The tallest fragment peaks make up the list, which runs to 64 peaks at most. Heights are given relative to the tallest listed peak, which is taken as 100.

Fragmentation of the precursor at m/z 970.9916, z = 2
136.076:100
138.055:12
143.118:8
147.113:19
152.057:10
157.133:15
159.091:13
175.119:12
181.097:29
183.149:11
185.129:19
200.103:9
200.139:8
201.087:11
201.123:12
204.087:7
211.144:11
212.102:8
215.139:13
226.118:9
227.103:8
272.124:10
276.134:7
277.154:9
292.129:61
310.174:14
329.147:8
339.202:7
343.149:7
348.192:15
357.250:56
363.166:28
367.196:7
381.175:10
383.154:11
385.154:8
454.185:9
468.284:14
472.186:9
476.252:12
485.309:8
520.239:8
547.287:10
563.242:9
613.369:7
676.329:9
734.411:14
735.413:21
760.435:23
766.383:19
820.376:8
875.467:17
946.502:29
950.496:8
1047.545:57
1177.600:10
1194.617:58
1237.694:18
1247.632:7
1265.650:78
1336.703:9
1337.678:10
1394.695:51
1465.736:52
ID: ALYQAEAFTADFQQPLK, 0.99
Elemental formula: C90H133N21O27
Calculated mass: 1939.9680 Da
Error: +0.3 ppm
Protein's organism: Mus musculus
Observed mass: 1939.969 Da
Order not shown by the fragments: A1-L2, P15-L16
Fragment assignments: 147.113 -> y1, 357.250 -> y3, 485.309 -> y4, 613.369 -> y5, 760.435 -> y6, 875.467 -> y7, 946.502 -> y8, 1047.545 -> y9, 1194.617 -> y10, 1265.650 -> y11, 1394.695 -> y12, 1465.736 -> y13, 185.129 -> b2, 348.192 -> b3, 476.252 -> b4, 547.287 -> b5, 676.329 -> b6, 468.284 -> y4-17, 1177.600 -> y10-17, 1247.632 -> y11-18, 157.133 -> a2, 183.149 -> internal PL-28, 200.103 -> internal QA, 201.087 -> internal AE, 211.144 -> internal PL, 226.118 -> internal QP, 272.124 -> internal AEA, 276.134 -> internal FQ, 277.154 -> internal LY, 292.129 -> internal YQ, 329.147 -> internal QAE, 339.202 -> internal QPL, 363.166 -> internal YQA, 136.076 -> Y immonium

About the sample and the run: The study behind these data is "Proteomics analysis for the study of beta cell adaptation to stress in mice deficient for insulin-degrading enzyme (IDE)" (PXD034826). Sample: Mus musculus. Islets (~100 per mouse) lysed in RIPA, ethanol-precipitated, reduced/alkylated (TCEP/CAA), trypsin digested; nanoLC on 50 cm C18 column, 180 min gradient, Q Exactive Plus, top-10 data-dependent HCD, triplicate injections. The sample: strain: NOD; material: pancreatic islets. Cleavage enzyme: trypsin. Processing: isotope clusters collapsed and converted to charge 1; other peaks left as measured.